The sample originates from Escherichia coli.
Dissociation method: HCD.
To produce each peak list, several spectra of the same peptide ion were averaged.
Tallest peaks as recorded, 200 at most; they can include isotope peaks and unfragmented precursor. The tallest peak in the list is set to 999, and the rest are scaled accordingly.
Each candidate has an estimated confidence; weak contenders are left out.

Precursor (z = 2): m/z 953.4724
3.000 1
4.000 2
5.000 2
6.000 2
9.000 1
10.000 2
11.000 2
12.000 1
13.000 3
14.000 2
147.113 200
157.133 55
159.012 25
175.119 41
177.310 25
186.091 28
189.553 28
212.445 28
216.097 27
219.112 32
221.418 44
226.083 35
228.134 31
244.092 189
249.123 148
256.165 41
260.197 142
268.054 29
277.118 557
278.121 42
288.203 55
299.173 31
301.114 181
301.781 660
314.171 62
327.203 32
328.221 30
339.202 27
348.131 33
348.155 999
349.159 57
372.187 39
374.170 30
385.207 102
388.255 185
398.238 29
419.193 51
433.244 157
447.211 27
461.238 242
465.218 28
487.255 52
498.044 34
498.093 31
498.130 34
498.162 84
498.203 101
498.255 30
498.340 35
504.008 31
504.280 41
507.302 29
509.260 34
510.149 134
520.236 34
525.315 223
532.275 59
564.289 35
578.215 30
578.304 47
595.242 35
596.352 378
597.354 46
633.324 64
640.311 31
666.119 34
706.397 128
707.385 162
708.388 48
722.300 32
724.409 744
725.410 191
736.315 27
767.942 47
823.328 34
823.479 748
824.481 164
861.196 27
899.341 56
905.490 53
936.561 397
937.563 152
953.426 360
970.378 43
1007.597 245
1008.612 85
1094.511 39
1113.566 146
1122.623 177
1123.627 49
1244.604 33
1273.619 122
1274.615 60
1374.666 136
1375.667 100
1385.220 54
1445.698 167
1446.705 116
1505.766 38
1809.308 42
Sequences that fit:
- FEALATC(triox)DALVQAHGALK: almost certain, 99%
Elemental formula: C82H132N22O28S | Protein match: Fumarate hydratase class II (fumC, P05042) | Protein positions: 265-282 | Taxon: Escherichia coli
What each peak is: y1 = 147.11, VQ internal = 228.13, a2 = 249.12, ALA internal = 256.17, y2 = 260.20, b2 = 277.12, b2 isotope = 278.12, VQA internal = 299.17, EAL internal = 314.17, b3 = 348.16, b3 isotope = 349.16, EALA internal = 385.21, y4 = 388.26, a4 = 433.24, b4 = 461.24, a5 = 504.28, y5 = 525.32, b5 = 532.28, y6 = 596.35, y6 isotope = 597.35, b6 = 633.32, y7-NH3 = 707.39, y7-NH3 isotope = 708.39, y7 = 724.41, y7 isotope = 725.41, y8 = 823.48, y8 isotope = 824.48, b8 = 899.34, y9 = 936.56, y9 isotope = 937.56, b9 = 970.38, y10 = 1007.60, y10 isotope = 1008.61, y11 = 1122.62, y11 isotope = 1123.63, y12 = 1273.62, y12 isotope = 1274.62, y13 = 1374.67, y13 isotope = 1375.67, y14 = 1445.70, y14 isotope = 1446.71